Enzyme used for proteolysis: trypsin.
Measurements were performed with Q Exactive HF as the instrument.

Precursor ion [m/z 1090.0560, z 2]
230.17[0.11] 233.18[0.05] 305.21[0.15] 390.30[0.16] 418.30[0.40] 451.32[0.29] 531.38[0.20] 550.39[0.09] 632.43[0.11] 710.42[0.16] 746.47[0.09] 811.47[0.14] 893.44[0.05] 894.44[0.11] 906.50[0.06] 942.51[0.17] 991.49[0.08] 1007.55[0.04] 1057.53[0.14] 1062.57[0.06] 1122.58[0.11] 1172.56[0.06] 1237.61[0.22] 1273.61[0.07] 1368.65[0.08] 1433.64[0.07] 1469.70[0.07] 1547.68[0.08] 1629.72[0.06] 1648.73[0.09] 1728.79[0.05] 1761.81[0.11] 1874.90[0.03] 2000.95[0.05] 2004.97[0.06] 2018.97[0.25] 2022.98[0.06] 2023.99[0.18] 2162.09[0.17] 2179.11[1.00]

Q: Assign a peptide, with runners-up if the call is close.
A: (tmtpro)-ILTNC(cam)TDDMTC(cam)VK(tmtpro)
Conf.: 99%

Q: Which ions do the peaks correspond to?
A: y1 451.32 | y2 550.39 | y3 710.42 | y4 811.47 | y5 942.51 | y6 1057.53 | y7 1172.56 | y8 1273.61 | y9 1433.64 | y10 1547.68 | y11 1648.73 | y12 1761.81 | b1 418.30 | b2 531.38 | b3 632.43 | b4 746.47 | b5 906.50 | b6 1007.55 | b7 1122.58 | b8 1237.61 | b9 1368.65 | b10 1469.70 | b11 1629.72 | b12 1728.79 | a1 390.30 | p 2179.11 | intact tag 305.21

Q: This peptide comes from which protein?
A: 4-trimethylaminobutyraldehyde dehydrogenase (Aldh9a1, Q9JLJ3), residues 377 to 389.

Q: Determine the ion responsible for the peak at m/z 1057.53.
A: Identity of m/z 1057.53: y6 - the last 6 residues (DMTCVK), charge 1+.

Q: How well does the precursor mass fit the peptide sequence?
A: Calculated m/z: 1090.0563; error: -0.3 ppm.

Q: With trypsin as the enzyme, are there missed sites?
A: None.